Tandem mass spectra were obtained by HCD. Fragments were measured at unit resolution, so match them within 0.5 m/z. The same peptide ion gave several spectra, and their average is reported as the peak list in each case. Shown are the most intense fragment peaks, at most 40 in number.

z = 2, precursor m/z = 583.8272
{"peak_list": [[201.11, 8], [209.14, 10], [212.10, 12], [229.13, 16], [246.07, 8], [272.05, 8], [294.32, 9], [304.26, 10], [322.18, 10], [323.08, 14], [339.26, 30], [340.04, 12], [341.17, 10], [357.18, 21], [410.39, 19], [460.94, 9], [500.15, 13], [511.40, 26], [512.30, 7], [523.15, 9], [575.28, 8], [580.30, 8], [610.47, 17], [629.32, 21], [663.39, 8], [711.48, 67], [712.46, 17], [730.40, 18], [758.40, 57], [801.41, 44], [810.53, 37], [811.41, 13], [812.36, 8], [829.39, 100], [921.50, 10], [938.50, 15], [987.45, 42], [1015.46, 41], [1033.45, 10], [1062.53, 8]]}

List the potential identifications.
NNQVTVTGSL[+6.0201]K [secure, 99%]

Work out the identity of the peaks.
a2+ = 201.11; b2-NH3+ = 212.10; b2+ = 229.13; b3-H2O+ = 339.26; b3+ = 357.18; y4+ = 410.39; y9-H2O++ = 460.94; y5+ = 511.40; y5+ M+1 = 512.30; y6+ = 610.47; y7+ = 711.48; y7+ M+1 = 712.46; y8+ = 810.53; y8+ M+1 = 811.41; y9-NH3+ = 921.50; y9+ = 938.50

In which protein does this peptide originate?
3-deoxy-D-manno-octulosonic acid transferase (waaA, P0AC75), residues 198 to 208.

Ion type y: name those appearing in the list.
y4, y5, y6, y7, y8 and y9.